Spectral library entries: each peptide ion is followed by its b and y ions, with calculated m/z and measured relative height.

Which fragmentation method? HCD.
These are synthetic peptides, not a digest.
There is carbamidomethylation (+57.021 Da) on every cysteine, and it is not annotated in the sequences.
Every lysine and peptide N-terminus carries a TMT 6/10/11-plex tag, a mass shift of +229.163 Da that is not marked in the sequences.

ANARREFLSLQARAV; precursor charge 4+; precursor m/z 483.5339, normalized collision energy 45
118.086 22 y1
189.123 12 y2
266.835 32 b5^3
301.207 25 b1
309.849 63 b6^3
321.698 7 b4^2
345.224 10 y3
358.872 22 b7^3
396.566 8 b8^3
399.748 14 b5^2
415.250 22 b2
416.262 95 y4
425.577 25 b9^3
429.264 7 y8^2
463.272 8 b10^3
464.270 12 b6^2
486.287 15 b3
502.798 15 y9^2
505.958 19 b11^3
506.295 15 y13^3
529.637 8 b12^3
537.804 14 b7^2
544.320 100 y5
594.346 14 b8^2
637.862 14 b9^2
642.388 7 b4
645.370 19 y11^2
657.404 31 y6
694.404 14 b10^2
744.436 47 y7
758.433 7 b11^2
857.520 7 y8
1074.601 5 b7

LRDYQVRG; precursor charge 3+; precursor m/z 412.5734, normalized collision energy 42
232.140 28 y2
250.181 27 b2^2
307.695 100 b3^2
331.209 65 y3
343.254 58 b1
389.226 21 b4^2
453.256 51 b5^2
459.267 60 y4
502.790 10 b6^2
622.331 75 y5
737.358 41 y6
777.446 8 b4

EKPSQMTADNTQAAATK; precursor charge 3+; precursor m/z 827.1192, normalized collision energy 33
358.739 17 b2^2
359.213 12 b1
376.276 46 y1
407.265 2 b3^2
409.750 1 y6^2
450.781 6 b4^2
477.323 70 y2
514.811 34 b5^2
548.361 85 y3
580.331 29 b6^2
619.398 100 y4
630.855 36 b7^2
666.373 22 b8^2
690.435 88 y5
716.471 19 b2
723.887 71 b9^2
780.908 38 b10^2
818.493 30 y6
831.432 29 b11^2
895.461 22 b12^2
919.541 12 y7
930.980 13 b13^2
966.498 6 b14^2
1002.017 3 b15^2
1028.614 5 b5
1033.584 12 y8
1061.072 1 y16^2
1148.611 7 y9
1159.655 5 b6
1219.648 5 y10
1260.702 3 b7
1320.696 3 y11
1331.739 3 b8
1446.766 3 b9
1560.809 2 b10

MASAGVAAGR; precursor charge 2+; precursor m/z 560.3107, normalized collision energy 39
175.119 56 y1
232.140 9 y2
303.178 6 y3
361.211 55 b1
374.215 14 y4
432.248 30 b2
473.283 2 y5
519.280 21 b3
530.305 17 y6
590.317 18 b4
601.342 17 y7
647.338 100 b5
688.374 34 y8
746.407 64 b6
759.411 69 y9
817.444 48 b7
888.481 19 b8

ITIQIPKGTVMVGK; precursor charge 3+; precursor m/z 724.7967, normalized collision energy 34
343.254 44 b1
376.276 17 y1
433.297 28 y2
444.302 22 b2
532.366 17 y3
557.386 17 b3
626.923 22 b7^2
655.434 6 b8^2
663.406 17 y4
685.445 33 b4
687.931 100 y9^2
705.958 17 b9^2
744.473 17 y10^2
755.492 17 b10^2
762.474 6 y5
798.529 28 b5
808.502 11 y11^2
821.012 11 b11^2
865.044 6 y12^2
870.547 6 b12^2
915.568 22 y13^2
920.544 6 y7